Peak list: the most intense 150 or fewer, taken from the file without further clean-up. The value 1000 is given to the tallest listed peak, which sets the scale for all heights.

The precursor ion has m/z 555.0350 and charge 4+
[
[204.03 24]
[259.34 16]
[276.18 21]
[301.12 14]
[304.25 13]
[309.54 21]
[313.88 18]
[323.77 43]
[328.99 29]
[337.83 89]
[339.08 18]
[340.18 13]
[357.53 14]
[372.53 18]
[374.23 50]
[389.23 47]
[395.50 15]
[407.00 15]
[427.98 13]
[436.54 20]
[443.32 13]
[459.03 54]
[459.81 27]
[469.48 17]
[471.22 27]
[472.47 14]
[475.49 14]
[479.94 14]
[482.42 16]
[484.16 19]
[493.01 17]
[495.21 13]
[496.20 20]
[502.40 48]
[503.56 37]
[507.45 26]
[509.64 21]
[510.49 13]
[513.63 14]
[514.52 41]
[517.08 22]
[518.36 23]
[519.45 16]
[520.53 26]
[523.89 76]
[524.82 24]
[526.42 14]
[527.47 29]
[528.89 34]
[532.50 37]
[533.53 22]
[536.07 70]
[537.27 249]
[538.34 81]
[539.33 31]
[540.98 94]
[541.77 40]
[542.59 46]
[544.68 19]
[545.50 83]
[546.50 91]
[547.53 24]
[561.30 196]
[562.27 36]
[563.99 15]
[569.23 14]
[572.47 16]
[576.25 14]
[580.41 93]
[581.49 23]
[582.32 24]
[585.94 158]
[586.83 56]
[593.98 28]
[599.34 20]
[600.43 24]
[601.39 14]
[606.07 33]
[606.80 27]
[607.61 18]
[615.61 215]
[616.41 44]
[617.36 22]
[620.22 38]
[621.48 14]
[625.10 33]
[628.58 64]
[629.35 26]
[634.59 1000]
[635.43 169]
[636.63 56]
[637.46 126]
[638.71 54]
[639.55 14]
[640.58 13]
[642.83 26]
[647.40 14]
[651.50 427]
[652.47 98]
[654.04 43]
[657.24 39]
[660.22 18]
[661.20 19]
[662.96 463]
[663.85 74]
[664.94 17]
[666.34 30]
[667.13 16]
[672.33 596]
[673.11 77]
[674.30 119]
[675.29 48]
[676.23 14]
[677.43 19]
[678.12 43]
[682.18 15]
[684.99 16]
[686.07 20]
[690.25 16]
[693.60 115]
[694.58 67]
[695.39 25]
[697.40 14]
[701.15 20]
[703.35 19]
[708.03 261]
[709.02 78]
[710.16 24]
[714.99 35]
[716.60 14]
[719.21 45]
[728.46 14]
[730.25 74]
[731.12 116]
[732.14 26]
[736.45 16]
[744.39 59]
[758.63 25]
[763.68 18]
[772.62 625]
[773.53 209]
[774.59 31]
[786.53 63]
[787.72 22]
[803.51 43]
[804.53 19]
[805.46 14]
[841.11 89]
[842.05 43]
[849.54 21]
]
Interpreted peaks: 634.59 b16+++, 772.62 b13++, 672.33 b17+++, 651.50 b11++, 708.03 b12++, 537.27 y5, 615.61 b15+++, 561.30 b14+++, 585.94 b10++, 674.30 y6, 337.83 y6++, 841.11 b14++, 538.34 y5 13C, 374.23 y4, 675.29 y6 13C
Candidate sequences:
#1 FRGREPQLDAMLEHYGIKG, 99%
Modifications: none; Molecular formula: C98H153N29O28S; Calculated mass: 2216.1161 Da; Error: -2.3 ppm; Explained intensity: 45%; Bond coverage: 8 of 18; Neutral mass: 2216.111 Da

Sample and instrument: Proteolytic enzyme: trypsin. Tandem mass spectra were obtained on LTQ Orbitrap Elite by means of CID fragmentation. MS2 resolution: low (0.5 m/z tolerance).